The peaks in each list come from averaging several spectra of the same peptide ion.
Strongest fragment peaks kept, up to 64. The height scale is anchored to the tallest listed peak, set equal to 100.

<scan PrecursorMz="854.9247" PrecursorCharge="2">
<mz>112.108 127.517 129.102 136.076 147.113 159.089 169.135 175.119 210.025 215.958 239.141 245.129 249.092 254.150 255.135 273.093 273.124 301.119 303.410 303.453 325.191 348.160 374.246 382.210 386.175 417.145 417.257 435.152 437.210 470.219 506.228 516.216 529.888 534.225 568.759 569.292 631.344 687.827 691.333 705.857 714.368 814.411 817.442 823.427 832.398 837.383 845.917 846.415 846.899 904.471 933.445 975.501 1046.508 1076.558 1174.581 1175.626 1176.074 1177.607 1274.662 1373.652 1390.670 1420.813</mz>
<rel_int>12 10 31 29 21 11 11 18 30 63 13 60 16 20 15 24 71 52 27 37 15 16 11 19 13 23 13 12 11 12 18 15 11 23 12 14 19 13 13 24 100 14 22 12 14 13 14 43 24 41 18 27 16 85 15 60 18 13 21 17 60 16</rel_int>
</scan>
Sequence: GETM(+15.99)VVTASSVEQNLK
Confidence: 99%
Modified residues: oxidation on M4; Elemental formula: C70H121N19O28S; Calculated monoisotopic mass: 1707.8349 Da; Share of listed intensity explained: 34%; Bond coverage: 9 of 15; Protein match: Colicin I receptor (cirA, P17315); Location: 30-45; Organism: Escherichia coli
Peaks accounted for: y10 1076.56, y11 1175.63, precursor-NH3(2+) 846.42, y8 904.47, y1-H2O 129.10, y9 975.50, b4-H2O 417.15, b5 534.23, y7 817.44, y1 147.11, y12 1274.66, y5 631.34, a5 506.23, internal-TM(+15.99)V 348.16, b5-H2O 516.22, b6-CH4SO 569.29, precursor-H2O(2+) 845.92, b5-CH4SO 470.22, b4 435.15, y3 374.25

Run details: The sample was prepared from Escherichia coli. The peptide ions were fragmented by HCD.